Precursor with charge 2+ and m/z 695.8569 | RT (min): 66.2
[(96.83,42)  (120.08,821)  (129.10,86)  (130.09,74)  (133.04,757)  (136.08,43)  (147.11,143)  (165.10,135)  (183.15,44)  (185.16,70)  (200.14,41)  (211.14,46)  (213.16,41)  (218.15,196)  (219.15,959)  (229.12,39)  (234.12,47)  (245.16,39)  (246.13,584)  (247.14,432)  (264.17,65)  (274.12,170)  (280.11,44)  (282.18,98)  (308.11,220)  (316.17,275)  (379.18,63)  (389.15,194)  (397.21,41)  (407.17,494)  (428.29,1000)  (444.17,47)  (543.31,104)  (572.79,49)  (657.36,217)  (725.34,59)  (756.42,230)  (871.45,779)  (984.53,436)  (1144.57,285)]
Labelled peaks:
imm F	120.08
y1-H2O	129.10
y1-NH3	130.09
imm C(cam)	133.04
y1	147.11
int. PL-CO	183.15
y2-H2O	200.14
int. PL	211.14
y2	218.15
a2	219.15
int. ID	229.12
int. C(cam)I-CO	246.13
b2	247.14
int. C(cam)I	274.12
int. FC(cam)-CO	280.11
int. PLA	282.18
int. FC(cam)	308.11
a3	379.18
int. C(cam)ID	389.15
int. DPLA	397.21
b3	407.17
y4	428.29
int. DVND	444.17
y5	543.31
y10²⁺	572.79
y6	657.36
y7	756.42
y8	871.45
y9	984.53
y10	1144.57
Candidate sequences:
- VFC(cam)IDVNDPLAK: 99%
Formula: C62H99N15O19S | Precursor mass error: +2.2 ppm | Cleavages seen: 9 of 11 | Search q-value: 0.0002 | Taxon: Porites lobata | Precursor neutral mass: 1389.699 Da

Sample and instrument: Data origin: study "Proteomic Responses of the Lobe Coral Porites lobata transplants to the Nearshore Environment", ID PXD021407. The sample originates from Porites lobata. Sample details: material: coral fragment; extract: host S9 post-mitochondrial protein fraction, tryptic digest. Peptides were generated by digestion with trypsin. Instrument: Q Exactive (fragmentation by HCD).